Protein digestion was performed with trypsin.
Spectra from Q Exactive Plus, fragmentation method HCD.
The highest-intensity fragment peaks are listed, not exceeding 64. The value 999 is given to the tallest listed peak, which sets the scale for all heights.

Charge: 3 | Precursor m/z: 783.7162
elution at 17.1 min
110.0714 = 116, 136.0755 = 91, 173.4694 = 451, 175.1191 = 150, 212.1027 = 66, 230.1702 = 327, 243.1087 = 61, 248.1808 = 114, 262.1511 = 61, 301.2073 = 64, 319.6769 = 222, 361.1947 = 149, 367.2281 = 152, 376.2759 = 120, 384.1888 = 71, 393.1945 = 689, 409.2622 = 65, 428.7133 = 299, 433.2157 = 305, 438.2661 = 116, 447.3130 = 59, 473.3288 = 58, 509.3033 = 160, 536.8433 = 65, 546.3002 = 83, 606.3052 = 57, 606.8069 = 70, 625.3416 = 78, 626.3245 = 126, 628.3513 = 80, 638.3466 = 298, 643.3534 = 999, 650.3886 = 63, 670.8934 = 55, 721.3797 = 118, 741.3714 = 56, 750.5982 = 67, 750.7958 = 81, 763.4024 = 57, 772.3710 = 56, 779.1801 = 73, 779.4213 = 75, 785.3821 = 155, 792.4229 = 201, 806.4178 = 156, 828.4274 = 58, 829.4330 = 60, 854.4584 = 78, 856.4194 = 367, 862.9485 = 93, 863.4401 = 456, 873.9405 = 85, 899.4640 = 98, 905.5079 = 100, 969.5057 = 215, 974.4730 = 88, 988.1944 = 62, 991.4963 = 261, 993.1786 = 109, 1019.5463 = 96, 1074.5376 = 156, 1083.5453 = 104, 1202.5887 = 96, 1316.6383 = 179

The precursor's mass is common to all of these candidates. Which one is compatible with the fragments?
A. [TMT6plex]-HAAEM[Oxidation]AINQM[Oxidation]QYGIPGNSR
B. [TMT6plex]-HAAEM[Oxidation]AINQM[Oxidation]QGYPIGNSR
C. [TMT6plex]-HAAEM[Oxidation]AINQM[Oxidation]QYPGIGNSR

Answer: B
Matched b and y ions stand at 18 for A, 21 for B and 18 for C.

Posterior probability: 0.99
Annotation: 175.12: y1 +R, 262.15: y2 +S, 433.22: y4 +GN, 546.30: y5 +I, 643.35: y6 +P, 806.42: y7 +Y, 863.44: y8 +G, 991.50: y9 +Q, 367.23: b1 +[TMT6plex]-H, 438.27: b2 +A, 509.30: b3 +A, 638.35: b4 +E, 319.68: b4(2+), 785.38: b5 +M[Oxidation], 393.19: b5(2+), 856.42: b6 +A, 428.71: b6(2+), 969.51: b7 +I, 1083.55: b8 +N, 606.31: b9(2+) +Q, 772.37: b12(2+) +M[Oxidation]QG, 625.34: y6-H2O, 626.32: y6-NH3, 974.47: y9-NH3, 1074.54: y10-CH4SO, 1202.59: y11-CH4SO, 1316.64: y12-CH4SO, 721.38: b5-CH4SO, 384.19: b5-H2O(2+), 792.42: b6-CH4SO, 905.51: b7-CH4SO, 1019.55: b8-CH4SO, 828.43: a6, 243.11: NQ internal, 110.07: imm H, 136.08: imm Y, 230.17: intact tag, 606.81: b9(2+) iso1, 829.43: a6 iso1